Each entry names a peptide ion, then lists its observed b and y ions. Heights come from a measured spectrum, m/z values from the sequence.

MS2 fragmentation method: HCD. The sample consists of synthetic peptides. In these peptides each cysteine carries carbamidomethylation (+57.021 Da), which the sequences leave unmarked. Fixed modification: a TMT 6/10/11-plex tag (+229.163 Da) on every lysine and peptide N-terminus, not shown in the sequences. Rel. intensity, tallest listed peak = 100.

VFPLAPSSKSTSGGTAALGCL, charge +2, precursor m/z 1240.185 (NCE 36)
	292.133; 11 [y2+]
	329.239; 100 [b1+]
	476.307; 98 [b2+]
	573.360; 9 [b3+]
	686.444; 39 [b4+]
	736.948; 5 [b10++]
	757.481; 44 [b5+]
	787.471; 4 [b11++]
	830.987; 3 [b12++]
	859.498; 4 [b13++]
	888.009; 6 [b14++]
	938.533; 17 [b15++]
	974.051; 28 [b16++]
	1009.570; 29 [b17++]
	1066.112; 13 [b18++]
	1094.623; 6 [b19++]
	1174.638; 4 [b20++]
	1722.889; 9 [y16+]

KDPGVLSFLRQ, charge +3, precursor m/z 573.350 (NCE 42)
	147.076; 4 [y1+]
	294.218; 5 [b1++]
	303.178; 2 [y2+]
	351.731; 100 [b2++]
	400.258; 2 [b3++]
	416.262; 2 [y3+]
	428.768; 10 [b4++]
	478.302; 12 [b5++]
	534.845; 10 [b6++]
	563.330; 2 [y4+]
	578.361; 15 [b7++]
	587.428; 2 [b1+]
	650.362; 5 [y5+]
	651.895; 4 [b8++]
	702.455; 4 [b2+]
	708.437; 2 [b9++]
	763.446; 5 [y6+]
	862.515; 1 [y7+]
	919.536; 2 [y8+]
	955.598; 1 [b5+]
	1016.589; 28 [y9+]

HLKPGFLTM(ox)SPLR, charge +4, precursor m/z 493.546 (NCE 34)
	175.119; 8 [y1+]
	193.132; 4 [y3++]
	236.648; 1 [y4++]
	279.862; 4 [b3+++]
	288.203; 3 [y2+]
	310.165; 1 [y5++]
	331.220; 20 [b5+++]
	360.689; 5 [y6++]
	367.229; 10 [b1+]
	380.243; 13 [b6+++]
	385.256; 22 [y3+]
	417.937; 3 [b7+++]
	419.289; 100 [b3++]
	451.620; 2 [b8+++]
	472.288; 36 [y4+]
	480.313; 4 [b2+]
	496.326; 29 [b5++]
	500.632; 1 [b9+++]
	567.802; 1 [y10++]
	569.860; 71 [b6++]
	619.323; 18 [y5+]
	626.403; 23 [b7++]
	676.926; 5 [b8++]
	720.371; 12 [y6+]
	833.455; 1 [y7+]

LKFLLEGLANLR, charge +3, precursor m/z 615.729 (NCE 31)
	175.119; 49 [y1+]
	288.203; 3 [y2+]
	343.254; 38 [b1+]
	350.760; 22 [b2++]
	402.246; 5 [y3+]
	424.294; 39 [b3++]
	473.283; 14 [y4+]
	480.836; 100 [b4++]
	537.378; 77 [b5++]
	586.367; 8 [y5+]
	601.899; 84 [b6++]
	630.410; 50 [b7++]
	643.389; 54 [y6+]
	686.952; 47 [b8++]
	722.471; 45 [b9++]
	751.966; 24 [y11++]
	772.431; 52 [y7+]
	779.492; 65 [b10++]
	836.034; 29 [b11++]
	885.515; 57 [y8+]
	960.665; 4 [b4+]
	998.599; 16 [y9+]
	1145.668; 12 [y10+]

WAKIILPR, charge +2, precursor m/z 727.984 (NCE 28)
	175.119; 21 [y1+]
	272.172; 42 [y2+]
	385.256; 20 [y3+]
	416.250; 28 [b1+]
	479.318; 48 [b4++]
	484.845; 4 [y6++]
	487.287; 15 [b2+]
	498.340; 14 [y4+]
	520.363; 9 [y7++]
	535.860; 100 [b5++]
	592.402; 98 [b6++]
	611.424; 12 [y5+]
	844.545; 30 [b3+]
	957.629; 31 [b4+]
	968.682; 16 [y6+]
	1039.719; 45 [y7+]
	1070.713; 37 [b5+]
	1183.797; 33 [b6+]

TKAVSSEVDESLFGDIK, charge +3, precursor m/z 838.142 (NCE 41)
	331.218; 6 [b1+]
	344.742; 9 [b2++]
	376.276; 66 [y1+]
	380.260; 22 [b3++]
	429.794; 31 [b4++]
	473.310; 29 [b5++]
	489.360; 85 [y2+]
	516.826; 25 [b6++]
	581.348; 86 [b7++]
	604.387; 16 [y3+]
	630.882; 23 [b8++]
	661.408; 49 [y4+]
	688.395; 100 [b9++]
	752.917; 31 [b10++]
	759.513; 12 [b3+]
	796.433; 12 [b11++]
	808.477; 36 [y5+]
	858.581; 9 [b4+]
	921.561; 7 [y6+]
	945.613; 4 [b5+]
	1008.593; 7 [y7+]
	1032.645; 3 [b6+]
	1137.635; 2 [y8+]
	1161.688; 8 [b7+]
	1252.662; 3 [y9+]
	1351.731; 1 [y10+]
	1375.783; 4 [b9+]

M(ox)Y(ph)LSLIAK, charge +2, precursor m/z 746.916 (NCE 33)
	376.276; 75 [y1+]
	377.206; 18 [b1+]
	447.313; 100 [y2+]
	560.397; 46 [y3+]
	620.235; 8 [b2+]
	673.481; 27 [y4+]
	733.319; 13 [b3+]
	760.513; 38 [y5+]
	820.351; 6 [b4+]
	873.597; 16 [y6+]
	933.435; 10 [b5+]
	1046.520; 17 [b6+]
	1116.627; 15 [y7+]

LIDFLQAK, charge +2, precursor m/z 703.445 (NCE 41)
	343.254; 64 [b1+]
	376.276; 38 [y1+]
	447.313; 36 [y2+]
	456.338; 24 [b2+]
	571.365; 100 [b3+]
	575.371; 29 [y3+]
	688.456; 18 [y4+]
	718.434; 36 [b4+]
	831.518; 24 [b5+]
	835.524; 29 [y5+]
	950.551; 20 [y6+]
	959.576; 19 [b6+]
	1030.613; 7 [b7+]
	1063.635; 14 [y7+]

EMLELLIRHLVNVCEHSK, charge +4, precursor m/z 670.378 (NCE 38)
	300.687; 28 [y3++]
	359.213; 12 [b1+]
	376.276; 46 [y1+]
	445.224; 8 [y5++]
	455.602; 5 [b9+++]
	463.308; 100 [y2+]
	490.253; 9 [b2+]
	493.297; 4 [b10+++]
	494.758; 3 [y6++]
	526.320; 4 [b11+++]
	551.779; 3 [y7++]
	564.334; 20 [b12+++]
	597.357; 5 [b13+++]
	600.367; 45 [y3+]
	603.337; 12 [b3+]
	614.370; 19 [b8++]
	649.710; 3 [y14+++]
	657.856; 2 [y9++]
	682.900; 42 [b9++]
	729.409; 17 [y4+]
	730.419; 10 [y16+++]
	732.380; 29 [b4+]
	739.442; 33 [b10++]
	768.412; 2 [b17+++]
	788.976; 23 [b11++]
	804.436; 2 [y11++]
	845.464; 21 [b5+]
	845.997; 65 [b12++]
	860.978; 2 [y12++]
	889.440; 17 [y5+]
	895.532; 15 [b13++]
	917.520; 4 [y13++]
	958.548; 11 [b6+]
	974.062; 3 [y14++]
	975.547; 8 [b14++]
	988.508; 2 [y6+]
	1038.583; 2 [y15++]
	1040.068; 12 [b15++]
	1071.632; 5 [b7+]
	1102.551; 3 [y7+]
	1227.733; 2 [b8+]